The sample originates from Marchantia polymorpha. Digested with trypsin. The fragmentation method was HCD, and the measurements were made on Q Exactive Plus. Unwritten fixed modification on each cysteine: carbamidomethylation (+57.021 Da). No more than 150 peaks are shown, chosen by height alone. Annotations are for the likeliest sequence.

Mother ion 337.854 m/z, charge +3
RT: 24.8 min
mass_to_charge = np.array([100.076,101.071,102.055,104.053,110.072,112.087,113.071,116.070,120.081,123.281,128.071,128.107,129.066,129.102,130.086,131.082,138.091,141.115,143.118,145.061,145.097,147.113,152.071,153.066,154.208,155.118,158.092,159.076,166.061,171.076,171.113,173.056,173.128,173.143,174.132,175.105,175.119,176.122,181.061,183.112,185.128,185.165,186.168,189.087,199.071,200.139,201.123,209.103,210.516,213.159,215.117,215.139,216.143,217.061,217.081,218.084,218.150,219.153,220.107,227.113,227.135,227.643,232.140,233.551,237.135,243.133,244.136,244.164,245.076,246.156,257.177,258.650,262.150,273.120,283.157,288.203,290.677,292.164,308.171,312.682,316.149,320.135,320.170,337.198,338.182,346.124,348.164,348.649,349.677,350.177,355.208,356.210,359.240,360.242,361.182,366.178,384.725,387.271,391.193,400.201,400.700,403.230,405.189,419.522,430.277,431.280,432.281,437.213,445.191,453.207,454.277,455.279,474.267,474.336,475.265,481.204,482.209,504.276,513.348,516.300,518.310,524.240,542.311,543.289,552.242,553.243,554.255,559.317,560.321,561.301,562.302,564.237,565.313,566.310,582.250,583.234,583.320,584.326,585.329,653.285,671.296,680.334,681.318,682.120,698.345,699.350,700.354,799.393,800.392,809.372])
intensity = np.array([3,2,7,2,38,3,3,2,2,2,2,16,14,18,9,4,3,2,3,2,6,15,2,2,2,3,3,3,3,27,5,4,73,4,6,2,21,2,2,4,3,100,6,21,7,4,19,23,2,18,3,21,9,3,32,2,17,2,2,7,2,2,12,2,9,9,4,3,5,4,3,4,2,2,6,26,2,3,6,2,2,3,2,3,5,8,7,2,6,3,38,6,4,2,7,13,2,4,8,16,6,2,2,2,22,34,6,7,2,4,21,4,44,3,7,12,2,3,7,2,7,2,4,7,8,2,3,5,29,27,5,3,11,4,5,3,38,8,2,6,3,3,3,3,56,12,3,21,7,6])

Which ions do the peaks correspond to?
  147.113 y1 +K
  218.150 y2 +A
  355.208 y3 +H
  454.277 y4 +V
  227.643 y4^2+
  583.320 y5 +E
  292.164 y5^2+
  698.345 y6 +D
  349.677 y6^2+
  799.393 y7 +T
  400.201 y7^2+
  213.159 b2 +LV
  129.102 y1-H2O
  130.086 y1-NH3
  200.139 y2-H2O
  201.123 y2-NH3
  337.198 y3-H2O
  565.313 y5-H2O
  283.157 y5-H2O^2+
  680.334 y6-H2O
  681.318 y6-NH3
  391.193 y7-H2O^2+
  185.165 a2
  308.171 internal-VHA
  316.149 internal-VTD
  346.124 internal-TDE
  348.164 internal-EVH-H2O
  366.178 internal-EVH
  437.213 internal-EVHA
  445.191 internal-VTDE
  481.204 internal-DEVH
  102.055 immonium E
  110.072 immonium H
  186.168 a2 isotope
  219.153 y2 isotope
  350.177 y6^2+ isotope
  356.210 y3 isotope
  400.700 y7^2+ isotope
  455.279 y4 isotope
  482.209 internal-DEVH isotope
  584.326 y5 isotope
  585.329 y5 2nd isotope
  699.350 y6 isotope
  700.354 y6 2nd isotope
  800.392 y7 isotope

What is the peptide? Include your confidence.
LVTDEVHAK
Assignment confidence: 0.99
Runners-up: none

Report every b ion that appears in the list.
b2.

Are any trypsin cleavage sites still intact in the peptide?
The peptide contains none.

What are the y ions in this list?
y1, y2, y3, y4, y5, y6 and y7.

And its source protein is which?
NADH:flavin oxidoreductase/NADH oxidase N-terminal domain-containing protein (Mp_5g09670, A0AAF6BGP0), residues 87 to 95.